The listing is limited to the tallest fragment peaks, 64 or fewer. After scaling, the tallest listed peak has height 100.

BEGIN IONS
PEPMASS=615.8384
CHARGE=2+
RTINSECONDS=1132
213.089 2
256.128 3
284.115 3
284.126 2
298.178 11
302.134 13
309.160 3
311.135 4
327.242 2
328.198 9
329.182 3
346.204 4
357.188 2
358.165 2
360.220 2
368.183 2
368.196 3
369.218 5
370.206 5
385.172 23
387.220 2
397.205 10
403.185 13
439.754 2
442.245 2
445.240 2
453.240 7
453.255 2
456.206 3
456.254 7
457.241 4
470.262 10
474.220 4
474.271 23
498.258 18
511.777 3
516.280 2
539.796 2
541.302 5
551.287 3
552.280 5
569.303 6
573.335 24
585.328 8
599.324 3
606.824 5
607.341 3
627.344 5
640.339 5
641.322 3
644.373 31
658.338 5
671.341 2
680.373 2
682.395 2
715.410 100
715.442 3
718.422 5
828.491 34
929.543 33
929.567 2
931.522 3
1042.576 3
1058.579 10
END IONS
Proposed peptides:
1) TAETIAAVQQAK (99%)
Elemental formula: C52H91N15O19 | Precursor error: +0.6 ppm | Backbone bonds with an ion: 8 of 11 | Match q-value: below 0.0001 | From protein: Kinesin (BruAb1_1029, Q57DA5) | Residues whose order the peaks leave open: T1-A2, Q10-K12
Peak assignments: b3-H2O at 284.126, b3 at 302.134, y3-H2O at 328.198, y3-NH3 at 329.182, y3 at 346.204, int(AAVQ) at 370.206, b4-H2O at 385.172, b4 at 403.185, y4-H2O at 456.254, y4-NH3 at 457.241, y4 at 474.271, b5-H2O at 498.258, b6-H2O at 569.303, y5 at 573.335, parent-H2O^2 at 606.824, y6-NH3 at 627.344, b7-H2O at 640.339, y6 at 644.373, b7 at 658.338, y7 at 715.410, y8 at 828.491, y9 at 929.543, y10 at 1058.579

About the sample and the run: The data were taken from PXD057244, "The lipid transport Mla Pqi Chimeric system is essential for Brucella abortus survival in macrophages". The analysed material came from Brucella abortus. Recorded for this sample: material: cell lysate; extract: Strep-tag affinity pull-down of MpcA (MagStrep XT beads). Digestion enzyme: trypsin. Acquired on timsTOF Pro.